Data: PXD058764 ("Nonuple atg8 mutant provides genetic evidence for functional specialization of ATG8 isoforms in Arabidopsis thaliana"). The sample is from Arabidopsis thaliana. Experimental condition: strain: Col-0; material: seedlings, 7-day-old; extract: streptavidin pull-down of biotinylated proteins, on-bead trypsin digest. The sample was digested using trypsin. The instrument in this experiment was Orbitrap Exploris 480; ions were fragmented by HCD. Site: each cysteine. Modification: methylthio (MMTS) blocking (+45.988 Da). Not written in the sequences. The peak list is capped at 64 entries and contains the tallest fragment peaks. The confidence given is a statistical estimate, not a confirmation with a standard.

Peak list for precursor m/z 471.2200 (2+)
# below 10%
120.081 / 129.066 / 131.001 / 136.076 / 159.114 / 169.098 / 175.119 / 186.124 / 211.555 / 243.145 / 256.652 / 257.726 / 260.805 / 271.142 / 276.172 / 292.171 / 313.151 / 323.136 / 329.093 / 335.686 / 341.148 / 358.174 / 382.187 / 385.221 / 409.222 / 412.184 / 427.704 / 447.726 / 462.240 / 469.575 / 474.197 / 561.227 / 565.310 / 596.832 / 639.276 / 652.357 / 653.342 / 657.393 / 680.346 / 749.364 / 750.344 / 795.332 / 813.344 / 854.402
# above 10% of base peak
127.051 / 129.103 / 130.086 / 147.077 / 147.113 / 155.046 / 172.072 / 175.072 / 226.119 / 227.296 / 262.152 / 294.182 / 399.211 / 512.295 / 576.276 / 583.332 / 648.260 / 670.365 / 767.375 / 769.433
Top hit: SSSDRDFK
Confidence: very strong, 99%
Other possibilities: nothing close
Precursor error: +0.4 ppm
Matched intensity: 30%
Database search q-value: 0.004
Neutral mass: 940.425 Da
Peptide ends: one end was not made by the enzyme
Order not shown by the fragments: S3-D4, R5-D6
Fragment annotation:
120.081	imm F
129.103	y1-H2O
130.086	y1-NH3
147.077	a2
147.113	y1
175.072	b2
276.172	y2-H2O
294.182	y2
427.704	y7 2+
474.197	internal SDRD
565.310	y4
648.260	b6
749.364	y6-H2O
750.344	y6-NH3
767.375	y6
795.332	b7
854.402	y7